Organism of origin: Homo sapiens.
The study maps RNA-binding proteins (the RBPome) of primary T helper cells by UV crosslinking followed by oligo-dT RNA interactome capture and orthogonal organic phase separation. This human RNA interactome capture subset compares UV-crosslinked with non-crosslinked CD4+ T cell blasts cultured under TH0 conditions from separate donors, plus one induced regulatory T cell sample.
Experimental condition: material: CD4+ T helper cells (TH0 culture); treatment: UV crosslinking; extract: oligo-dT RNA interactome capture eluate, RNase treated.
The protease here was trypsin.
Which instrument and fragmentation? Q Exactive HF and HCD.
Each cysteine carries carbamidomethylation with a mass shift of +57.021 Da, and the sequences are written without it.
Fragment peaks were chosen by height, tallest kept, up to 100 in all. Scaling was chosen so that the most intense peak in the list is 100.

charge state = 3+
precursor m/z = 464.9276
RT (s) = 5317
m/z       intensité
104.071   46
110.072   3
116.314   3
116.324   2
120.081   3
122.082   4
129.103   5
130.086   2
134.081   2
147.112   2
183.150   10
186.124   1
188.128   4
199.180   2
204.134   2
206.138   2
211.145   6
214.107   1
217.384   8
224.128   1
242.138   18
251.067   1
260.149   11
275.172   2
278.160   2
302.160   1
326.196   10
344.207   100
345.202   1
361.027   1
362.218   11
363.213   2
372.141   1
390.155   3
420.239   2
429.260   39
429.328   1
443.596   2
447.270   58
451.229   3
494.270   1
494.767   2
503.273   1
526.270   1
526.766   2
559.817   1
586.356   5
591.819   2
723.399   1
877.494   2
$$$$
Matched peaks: y1 +K = 147.112, y2 +G = 204.134, y3 +A = 275.172, y6 +PTL = 586.356, y11 2+ = 591.819, b2 +PL = 211.145, y1-H2O = 129.103, y1-NH3 = 130.086, y2-H2O = 186.124, y9-CH4SO = 877.494, y10-H2O 2+ = 526.270, y10-NH3 2+ = 526.766, y11-CH4SO 2+ = 559.817, a2 = 183.150, p-CH4SO 3+ = 443.596, immonium H = 110.072
Putative IDs:
- PLIQAM[Oxidation]HPTLAGK [85%]
Modified residues: oxidation on M6
Calculated mass: 1391.7595 Da
Precursor error: +1.0 ppm
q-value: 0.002
Residues the ladder does not order: P1-L2, I3-H7, P8-L10